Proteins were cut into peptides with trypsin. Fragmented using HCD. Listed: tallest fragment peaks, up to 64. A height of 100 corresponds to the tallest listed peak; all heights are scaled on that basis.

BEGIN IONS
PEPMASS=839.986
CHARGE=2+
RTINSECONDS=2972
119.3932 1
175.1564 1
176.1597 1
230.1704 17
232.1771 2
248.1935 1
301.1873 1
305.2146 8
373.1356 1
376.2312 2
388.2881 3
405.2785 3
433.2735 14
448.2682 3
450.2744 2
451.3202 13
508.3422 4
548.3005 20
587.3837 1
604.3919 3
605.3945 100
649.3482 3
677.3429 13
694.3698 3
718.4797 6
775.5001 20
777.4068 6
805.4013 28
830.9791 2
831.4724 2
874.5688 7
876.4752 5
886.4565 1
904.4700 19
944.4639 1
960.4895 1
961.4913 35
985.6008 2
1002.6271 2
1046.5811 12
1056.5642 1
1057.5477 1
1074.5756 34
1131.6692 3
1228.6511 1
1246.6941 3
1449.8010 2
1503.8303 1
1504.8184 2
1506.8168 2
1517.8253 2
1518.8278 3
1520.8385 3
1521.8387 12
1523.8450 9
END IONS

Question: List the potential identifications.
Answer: [+304.2071]-QDEQVGLPGK[+304.2071]
Confidence: high, 99%
Alternative assignments: none

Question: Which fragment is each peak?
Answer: 605.3945: y3+; 961.4913: b6+; 1074.5756: b7+; 805.4013: b4+; 548.3005: b2+; 775.5001: y5+; 904.4700: b5+; 433.2735: b1+; 451.3202: y1+; 677.3429: b3+; 1046.5811: a7+; 305.2146: tag ion; 874.5688: y6+; 777.4068: a4+; 718.4797: y4+; 876.4752: a5+; 508.3422: y2+; 649.3482: a3+; 405.2785: a1+; 1131.6692: y8+; 1246.6941: y9+; 831.4724: precursor-NH3++; 1002.6271: y7+; 985.6008: y7-NH3+; 830.9791: precursor-H2O++; 944.4639: b6-NH3+; 1056.5642: b7-H2O+; 587.3837: y3-H2O+; 1228.6511: b9+; 1057.5477: b7-NH3+; 373.1356: internal-DEQ; 886.4565: b5-H2O+